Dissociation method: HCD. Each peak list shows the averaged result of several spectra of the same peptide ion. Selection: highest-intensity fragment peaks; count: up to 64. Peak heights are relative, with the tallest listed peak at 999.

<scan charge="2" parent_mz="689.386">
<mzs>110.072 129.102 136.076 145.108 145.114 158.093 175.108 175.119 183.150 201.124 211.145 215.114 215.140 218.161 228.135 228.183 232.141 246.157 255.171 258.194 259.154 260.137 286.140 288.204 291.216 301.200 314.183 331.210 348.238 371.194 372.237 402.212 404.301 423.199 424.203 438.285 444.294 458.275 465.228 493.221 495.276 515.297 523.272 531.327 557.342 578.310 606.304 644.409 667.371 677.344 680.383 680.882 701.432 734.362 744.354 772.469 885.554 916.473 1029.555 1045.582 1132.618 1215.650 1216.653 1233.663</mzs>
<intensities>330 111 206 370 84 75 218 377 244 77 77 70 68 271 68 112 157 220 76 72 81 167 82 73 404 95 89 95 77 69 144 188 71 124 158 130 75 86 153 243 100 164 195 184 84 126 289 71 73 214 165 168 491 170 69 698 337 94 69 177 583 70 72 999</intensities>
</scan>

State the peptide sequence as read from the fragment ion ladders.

Precursor at m/z 689.386 and 2+, hence neutral mass 1376.757 Da.

y series, reading in from the C-terminus, initial value water plus a proton (19.018):
y1 175.119: +156.101 = R
y2 232.141: +57.022 = G
y3 331.210: +99.069 = V
y4 444.294: +113.084 = L/I
y5 531.327: +87.033 = S
y6 644.409: +113.082 = L/I
y7 701.432: +57.023 = G
y8 772.469: +71.037 = A
y9 885.554: +113.085 = L/I
y ion 1045.582: +160.028 = a gap that fits C + G (order open)
y ion 1132.618: +87.036 = S
Intact peptide (MH+) less the final y ion: 245.15 = T with the terminal +144.10

Starting from a proton (1.007), the b series reads from the N-terminus:
b1 246.157: +245.150 = T with the terminal +144.10
b ion 493.221: +247.064 = a gap, left open
b ion 606.304: +113.083 = L/I
b ion 677.344: +71.040 = A
b ion 734.362: +57.018 = G

Together the steps give [iTRAQ4plex]-TS{160.028}LAGLSLVGR, with each open stretch written as its mass. Mass does not tell L from I, so L stands for either.

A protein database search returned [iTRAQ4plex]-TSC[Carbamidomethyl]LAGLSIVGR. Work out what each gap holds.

C[Carbamidomethyl] accounts for the 160.028 gap (calc. 160.031).
Calculated mass 1376.757 Da; observed 1376.757 Da.

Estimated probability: 99%
Matched peaks:
intact tag 145.108
y_1-NH3 158.093
y_1 175.119
internal LS 201.124
y_2-NH3 215.114
a_1 218.161
y_2 232.141
b_1 246.157
y_3-NH3 314.183
y_3 331.210
y_4 444.294
a_3 465.228
b_3 493.221
y_5 531.327
a_4 578.310
b_4 606.304
y_6 644.409
b_5 677.344
precursor-H2O 2+ 680.383
precursor-H2O 2+ isotope 680.882
y_7 701.432
b_6 734.362
y_8 772.469
y_9 885.554
b_8-H2O 916.473
b_9-H2O 1029.555
y_10 1045.582
y_11 1132.618